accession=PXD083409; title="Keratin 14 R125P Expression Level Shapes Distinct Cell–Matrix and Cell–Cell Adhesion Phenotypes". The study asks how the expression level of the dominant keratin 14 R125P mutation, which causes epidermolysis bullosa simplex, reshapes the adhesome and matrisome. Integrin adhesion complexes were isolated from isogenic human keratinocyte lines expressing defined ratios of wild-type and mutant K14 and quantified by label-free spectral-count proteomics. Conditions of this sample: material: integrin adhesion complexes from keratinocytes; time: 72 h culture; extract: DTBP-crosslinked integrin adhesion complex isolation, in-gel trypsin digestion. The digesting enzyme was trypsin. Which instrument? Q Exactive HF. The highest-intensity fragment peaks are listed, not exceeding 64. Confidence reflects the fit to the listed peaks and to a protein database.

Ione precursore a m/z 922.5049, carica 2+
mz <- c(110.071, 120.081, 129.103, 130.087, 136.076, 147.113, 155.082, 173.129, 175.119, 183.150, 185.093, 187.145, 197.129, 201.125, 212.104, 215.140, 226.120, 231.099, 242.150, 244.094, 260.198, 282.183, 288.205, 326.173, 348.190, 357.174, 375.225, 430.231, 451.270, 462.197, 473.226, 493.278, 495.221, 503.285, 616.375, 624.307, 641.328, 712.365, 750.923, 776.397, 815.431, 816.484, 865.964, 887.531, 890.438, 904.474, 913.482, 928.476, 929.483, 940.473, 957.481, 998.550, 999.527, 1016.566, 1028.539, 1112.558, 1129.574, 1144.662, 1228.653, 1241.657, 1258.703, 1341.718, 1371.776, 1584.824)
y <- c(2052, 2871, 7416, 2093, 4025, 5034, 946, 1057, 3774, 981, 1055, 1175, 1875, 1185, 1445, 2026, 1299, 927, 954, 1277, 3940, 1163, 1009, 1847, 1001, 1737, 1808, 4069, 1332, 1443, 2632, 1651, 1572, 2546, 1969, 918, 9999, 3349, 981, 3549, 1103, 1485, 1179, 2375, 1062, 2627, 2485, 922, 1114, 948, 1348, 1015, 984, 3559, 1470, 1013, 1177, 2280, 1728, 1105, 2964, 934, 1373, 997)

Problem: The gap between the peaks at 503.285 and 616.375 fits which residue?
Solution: The gap is 113.090, which matches leucine or isoleucine (L/I), residue mass 113.084.

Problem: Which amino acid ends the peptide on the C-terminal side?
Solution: It is lysine (K).

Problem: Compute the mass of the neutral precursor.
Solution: 1842.995 Da. Working: subtract the proton mass 1.00728 from the m/z, then multiply by 2.

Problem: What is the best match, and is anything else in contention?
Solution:
1. LTEELNKEATVIQDLK (prob. 99%)

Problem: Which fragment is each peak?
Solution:
129.10	y1-18
147.11	y1
430.23	int KEAT
260.20	y2
1016.57	y9
1258.70	y11
473.23	b4
503.29	y4
887.53	y8
1144.66	y10
130.09	y1-17
215.14	b2
616.38	y5
197.13	b2-18
326.17	b3-18
375.23	y3
1228.65	b11
816.48	y7
1028.54	b9
1371.78	y12
957.48	b8
244.09	int QD
201.13	int TV
865.96	y15^2
1129.57	b10
187.15	a2
1241.66	y11-17
815.43	y14^2
173.13	int TV-28
998.55	y9-18
1112.56	b10-17
1584.82	b14
999.53	y9-17
750.92	y13^2
242.15	int IQ
940.47	b8-17
1341.72	b12
231.10	int TE

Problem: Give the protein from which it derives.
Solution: Early endosome antigen 1 (EEA1, Q15075), residues 196 to 211.